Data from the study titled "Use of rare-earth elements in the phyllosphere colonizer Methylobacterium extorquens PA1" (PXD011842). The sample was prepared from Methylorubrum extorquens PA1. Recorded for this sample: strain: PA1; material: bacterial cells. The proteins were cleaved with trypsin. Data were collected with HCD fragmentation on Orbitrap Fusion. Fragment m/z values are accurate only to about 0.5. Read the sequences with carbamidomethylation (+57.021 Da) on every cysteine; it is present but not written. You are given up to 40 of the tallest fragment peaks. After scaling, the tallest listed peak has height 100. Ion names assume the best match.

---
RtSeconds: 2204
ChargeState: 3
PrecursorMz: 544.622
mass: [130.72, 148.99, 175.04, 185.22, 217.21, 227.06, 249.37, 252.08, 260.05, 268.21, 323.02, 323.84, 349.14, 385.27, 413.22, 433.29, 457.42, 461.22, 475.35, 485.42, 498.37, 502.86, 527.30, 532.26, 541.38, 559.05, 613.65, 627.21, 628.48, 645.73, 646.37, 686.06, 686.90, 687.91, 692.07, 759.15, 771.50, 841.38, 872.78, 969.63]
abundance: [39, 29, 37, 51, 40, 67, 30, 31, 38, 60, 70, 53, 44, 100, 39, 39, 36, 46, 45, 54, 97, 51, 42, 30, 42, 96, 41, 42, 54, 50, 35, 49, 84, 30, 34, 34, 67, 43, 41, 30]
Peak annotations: 175.04 = y1 +R, 385.27 = y3 +PI, 498.37 = y4 +L, 771.50 = y7 +GTD, 969.63 = y9 +PT, 485.42 = y9 2+
Candidates:
#1 QVNHPSPTGTDLPIR | firm, 99%
Chemical formula: C70H114N22O23
Calculated monoisotopic mass: 1630.8427 Da
Bonds covered: 5 of 14
Protein's organism: Methylorubrum extorquens
Measured neutral mass: 1630.844 Da